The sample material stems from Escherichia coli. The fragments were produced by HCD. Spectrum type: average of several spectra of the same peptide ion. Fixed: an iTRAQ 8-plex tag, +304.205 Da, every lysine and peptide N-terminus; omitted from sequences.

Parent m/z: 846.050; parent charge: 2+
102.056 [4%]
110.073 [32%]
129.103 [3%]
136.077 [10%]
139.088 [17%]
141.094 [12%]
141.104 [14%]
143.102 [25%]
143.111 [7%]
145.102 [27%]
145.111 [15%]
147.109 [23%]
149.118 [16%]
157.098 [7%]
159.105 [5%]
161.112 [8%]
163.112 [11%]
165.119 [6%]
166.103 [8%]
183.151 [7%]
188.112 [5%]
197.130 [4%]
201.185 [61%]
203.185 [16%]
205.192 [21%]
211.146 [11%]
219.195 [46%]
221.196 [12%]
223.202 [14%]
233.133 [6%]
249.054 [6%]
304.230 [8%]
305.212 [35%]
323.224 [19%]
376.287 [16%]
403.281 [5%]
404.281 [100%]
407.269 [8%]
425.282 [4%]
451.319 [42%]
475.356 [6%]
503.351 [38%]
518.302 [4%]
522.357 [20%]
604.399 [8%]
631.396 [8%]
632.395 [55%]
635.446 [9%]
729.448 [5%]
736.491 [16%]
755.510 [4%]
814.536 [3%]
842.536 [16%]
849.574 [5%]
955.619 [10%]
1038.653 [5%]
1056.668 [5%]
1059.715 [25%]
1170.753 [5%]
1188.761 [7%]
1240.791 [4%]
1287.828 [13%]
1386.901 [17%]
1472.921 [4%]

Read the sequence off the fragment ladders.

The uncharged mass of the precursor at m/z 846.050 (2+) is 1690.085 Da.

We read the y series from the C-terminus, starting from water plus a proton (19.018):
y1 451.319: +432.301 = K(+304.21)
y2 522.357: +71.038 = A
y3 635.446: +113.089 = L/I
y4 736.491: +101.045 = T
y5 849.574: +113.083 = L/I
y7 1059.715: +210.141 = a mass that would fit L/I + P
y8 1188.761: +129.046 = E
y9 1287.828: +99.067 = V
Final y -> MH+: 403.26 = V with the terminal +304.21

b ions in order from the N-terminus, measured from a proton (1.007):
b1 404.281: +403.274 = V with the terminal +304.21
b2 503.351: +99.070 = V
b3 632.395: +129.044 = E
b4 729.448: +97.053 = P
b5 842.536: +113.088 = L/I
b6 955.619: +113.083 = L/I
b7 1056.668: +101.049 = T
b9 1240.791: +184.123 = a mass that would fit A + L/I
Gap from the last b ion to MH+ - H2O: 432.29 = K(+304.21)

The sequence assigned to this spectrum is VVEPLITLAK, and its computed mass is 1690.085 Da. The mass differences alone cannot distinguish L from I.

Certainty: 99%
Marked peaks: 451.32 y1 | 522.36 y2 | 635.45 y3 | 736.49 y4 | 849.57 y5 | 1059.72 y7 | 1188.76 y8 | 1287.83 y9 | 404.28 b1 | 503.35 b2 | 632.40 b3 | 729.45 b4 | 842.54 b5 | 955.62 b6 | 1056.67 b7 | 1240.79 b9 | 1170.75 y8-18 | 1038.65 b7-18 | 376.29 a1 | 475.36 a2 | 604.40 a3 | 814.54 a5 | 183.15 internal-PL-28 | 211.15 internal-PL | 425.28 internal-PLIT | 102.06 Imm-E | 305.21 cleaved tag